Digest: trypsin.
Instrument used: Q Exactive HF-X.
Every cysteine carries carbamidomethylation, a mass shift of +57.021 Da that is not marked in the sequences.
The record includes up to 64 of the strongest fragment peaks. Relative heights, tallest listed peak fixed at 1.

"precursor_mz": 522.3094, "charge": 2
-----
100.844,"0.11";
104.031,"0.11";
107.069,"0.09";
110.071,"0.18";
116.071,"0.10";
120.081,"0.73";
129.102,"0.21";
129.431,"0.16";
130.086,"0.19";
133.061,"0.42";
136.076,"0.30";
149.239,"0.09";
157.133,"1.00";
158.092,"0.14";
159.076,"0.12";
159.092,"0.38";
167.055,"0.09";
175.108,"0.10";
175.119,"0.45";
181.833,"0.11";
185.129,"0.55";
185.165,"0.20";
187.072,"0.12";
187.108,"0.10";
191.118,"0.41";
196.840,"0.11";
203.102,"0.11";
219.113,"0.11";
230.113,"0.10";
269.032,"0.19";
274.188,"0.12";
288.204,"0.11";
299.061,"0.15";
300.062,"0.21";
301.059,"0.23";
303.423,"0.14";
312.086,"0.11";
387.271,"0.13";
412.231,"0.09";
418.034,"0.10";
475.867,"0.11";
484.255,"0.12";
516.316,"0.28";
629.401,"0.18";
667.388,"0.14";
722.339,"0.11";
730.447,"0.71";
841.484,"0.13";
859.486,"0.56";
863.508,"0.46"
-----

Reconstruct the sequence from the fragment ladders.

Neutral precursor mass: 1042.604 Da, from m/z 522.3094 at charge 2+.

Here is the y series, read from the C-terminus and starting from water plus a proton (19.018):
y1 175.119: +156.101 = R
y2 274.188: +99.069 = V
y3 387.271: +113.083 = L/I
y4 516.316: +129.045 = E
y5 629.401: +113.085 = L/I
y6 730.447: +101.046 = T
y7 859.486: +129.039 = E
Final y -> MH+: 184.13 = tentatively A + L/I, order unknown

The steps fix [184.13 Da]ETLELVR, where a mass stands for residues that they leave open. Read L as L or I.

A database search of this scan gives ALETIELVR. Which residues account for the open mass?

The gap of 184.13 is AL, calculated 184.121.
The peptide's calculated mass is 1042.602 Da.

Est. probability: 0.99
Assigned peaks: 157.133: a_2, 158.092: y_1-NH3, 175.119: y_1, 185.129: b_2, 274.188: y_2, 387.271: y_3, 516.316: y_4, 629.401: y_5, 730.447: y_6, 841.484: y_7-H2O, 859.486: y_7